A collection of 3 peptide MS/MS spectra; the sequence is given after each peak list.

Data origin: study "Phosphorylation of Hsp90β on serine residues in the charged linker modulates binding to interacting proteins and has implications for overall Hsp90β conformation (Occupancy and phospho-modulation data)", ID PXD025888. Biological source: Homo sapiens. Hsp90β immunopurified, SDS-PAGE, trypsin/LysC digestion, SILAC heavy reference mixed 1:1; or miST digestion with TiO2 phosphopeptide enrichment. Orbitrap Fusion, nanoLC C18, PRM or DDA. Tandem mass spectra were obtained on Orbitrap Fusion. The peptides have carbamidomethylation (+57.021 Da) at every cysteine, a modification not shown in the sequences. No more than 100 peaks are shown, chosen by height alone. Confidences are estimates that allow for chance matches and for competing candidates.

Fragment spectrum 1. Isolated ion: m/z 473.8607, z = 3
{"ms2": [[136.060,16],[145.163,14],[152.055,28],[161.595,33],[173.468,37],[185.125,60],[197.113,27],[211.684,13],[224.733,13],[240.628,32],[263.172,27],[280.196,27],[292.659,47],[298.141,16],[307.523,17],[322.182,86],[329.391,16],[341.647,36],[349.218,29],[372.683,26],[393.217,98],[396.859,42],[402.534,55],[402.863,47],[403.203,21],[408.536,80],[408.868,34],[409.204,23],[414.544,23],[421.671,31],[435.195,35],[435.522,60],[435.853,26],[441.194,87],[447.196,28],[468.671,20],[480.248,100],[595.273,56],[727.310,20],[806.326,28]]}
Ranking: {"LR[+10.0083]S[+79.9663]PS[+79.9663]NDSAHR[+10.0083]": "confident"}
Mass error: -0.4 ppm
Ion assignments:
161.595  y_2^2
185.125  y_1
197.113  y_3^2
240.628  y_4^2
263.172  b_2-17
280.196  b_2
298.141  y_5^2
322.182  y_2
349.218  b_3-98
393.217  y_3
421.671  b_7-98^2
441.194  precursor-98^3
447.196  b_3
480.248  y_4
595.273  y_5
727.310  b_6-98

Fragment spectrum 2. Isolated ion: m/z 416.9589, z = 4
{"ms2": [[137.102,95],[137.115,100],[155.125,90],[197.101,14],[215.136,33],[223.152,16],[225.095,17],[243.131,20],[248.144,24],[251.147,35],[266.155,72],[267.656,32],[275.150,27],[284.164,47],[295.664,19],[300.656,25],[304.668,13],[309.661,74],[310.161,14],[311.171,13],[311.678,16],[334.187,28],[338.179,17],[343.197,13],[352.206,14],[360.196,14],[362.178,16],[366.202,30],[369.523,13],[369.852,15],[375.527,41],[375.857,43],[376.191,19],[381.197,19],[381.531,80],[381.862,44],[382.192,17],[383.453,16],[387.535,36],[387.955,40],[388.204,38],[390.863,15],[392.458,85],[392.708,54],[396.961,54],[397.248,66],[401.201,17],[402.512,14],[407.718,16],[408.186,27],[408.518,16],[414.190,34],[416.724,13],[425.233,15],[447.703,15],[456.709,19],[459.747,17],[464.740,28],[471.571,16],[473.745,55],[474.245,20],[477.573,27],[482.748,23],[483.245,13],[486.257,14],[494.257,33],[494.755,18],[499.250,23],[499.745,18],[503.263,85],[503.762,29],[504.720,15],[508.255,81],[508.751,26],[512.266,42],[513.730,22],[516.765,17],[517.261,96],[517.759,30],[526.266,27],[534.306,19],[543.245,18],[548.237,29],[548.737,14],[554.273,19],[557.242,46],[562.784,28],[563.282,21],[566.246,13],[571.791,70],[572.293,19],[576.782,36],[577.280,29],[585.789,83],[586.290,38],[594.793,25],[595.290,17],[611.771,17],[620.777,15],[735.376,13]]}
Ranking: {"ESR[+10.0083]R[+10.0083]S[+79.9663]LTNSHLEK[+8.0142]": "fairly confident"}
Mass error: +1.7 ppm
Ion assignments:
137.115  y_1-18
155.125  y_1
266.155  y_2-18
267.656  y_4^2
275.150  b_4^2
284.164  y_2
309.661  b_5-98^2
310.161  b_5-98^2+i
311.171  y_5^2
338.179  int(SHL)
366.202  b_6-98^2
392.458  precursor-98^4
392.708  precursor-98^4+i
397.248  y_3
456.709  b_7-18^2
473.745  b_8-98^2
474.245  b_8-98^2+i
513.730  b_8-18^2
517.261  b_9-98^2
517.759  b_9-98^2+i
534.306  y_4
548.237  int(R[+10.0083]S[+79.9663]LT)
557.242  b_9-18^2
566.246  b_9^2
585.789  b_10-98^2
586.290  b_10-98^2+i
735.376  y_6

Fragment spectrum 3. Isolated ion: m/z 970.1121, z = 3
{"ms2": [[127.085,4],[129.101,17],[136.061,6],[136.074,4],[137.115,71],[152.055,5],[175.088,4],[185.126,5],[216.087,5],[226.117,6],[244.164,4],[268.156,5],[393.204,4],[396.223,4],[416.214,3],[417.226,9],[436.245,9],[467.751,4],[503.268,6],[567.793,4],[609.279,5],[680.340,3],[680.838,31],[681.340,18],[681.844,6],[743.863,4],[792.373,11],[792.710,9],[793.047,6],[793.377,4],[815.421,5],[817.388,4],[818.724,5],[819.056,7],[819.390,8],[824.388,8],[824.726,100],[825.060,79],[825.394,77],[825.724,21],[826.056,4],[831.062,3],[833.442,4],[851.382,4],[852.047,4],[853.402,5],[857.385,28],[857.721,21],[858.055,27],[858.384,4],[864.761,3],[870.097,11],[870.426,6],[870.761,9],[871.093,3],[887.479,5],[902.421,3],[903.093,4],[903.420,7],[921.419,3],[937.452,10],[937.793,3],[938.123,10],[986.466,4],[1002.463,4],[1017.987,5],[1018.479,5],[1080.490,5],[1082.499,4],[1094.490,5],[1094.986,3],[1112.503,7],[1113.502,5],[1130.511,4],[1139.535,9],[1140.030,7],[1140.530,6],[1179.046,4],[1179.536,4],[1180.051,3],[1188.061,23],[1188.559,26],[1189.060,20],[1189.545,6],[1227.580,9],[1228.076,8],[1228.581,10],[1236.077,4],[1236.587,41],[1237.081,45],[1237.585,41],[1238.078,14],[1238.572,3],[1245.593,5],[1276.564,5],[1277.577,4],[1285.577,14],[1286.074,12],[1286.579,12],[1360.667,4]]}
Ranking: {"AMK[+8.0142]PPGGESSNLFGS[+79.9663]PEEATPSSR[+10.0083]PNR[+10.0083]": "confident"}
Mass error: -2.5 ppm
Ion assignments:
175.088  a_2
185.126  y_1
396.223  y_3
417.226  y_7^2
436.245  b_4
467.751  y_8^2
503.268  y_9^2
567.793  y_10^2
680.838  y_12^2
681.340  y_12^2+i
681.844  y_12^2+2i
743.863  y_14-98^2
815.421  y_7-18
817.388  y_15-98^2
833.442  y_7
857.385  y_15-18^2
937.452  precursor-98^3
937.793  precursor-98^3+i
938.123  precursor-98^3+2i
1017.987  y_19-98^2
1018.479  y_19-98^2+i
1082.499  y_20-98^2
1139.535  y_22-98^2
1140.030  y_22-98^2+i
1140.530  y_22-98^2+2i
1188.061  y_23-98^2
1188.559  y_23-98^2+i
1189.060  y_23-98^2+2i
1189.545  y_23-98^2+3i
1236.587  y_24-98^2
1237.081  y_24-98^2+i
1237.585  y_24-98^2+2i
1238.078  y_24-98^2+3i
1245.593  y_11-18
1276.564  y_24-18^2
1285.577  y_24^2
1286.074  y_24^2+i
1286.579  y_24^2+2i
1360.667  y_12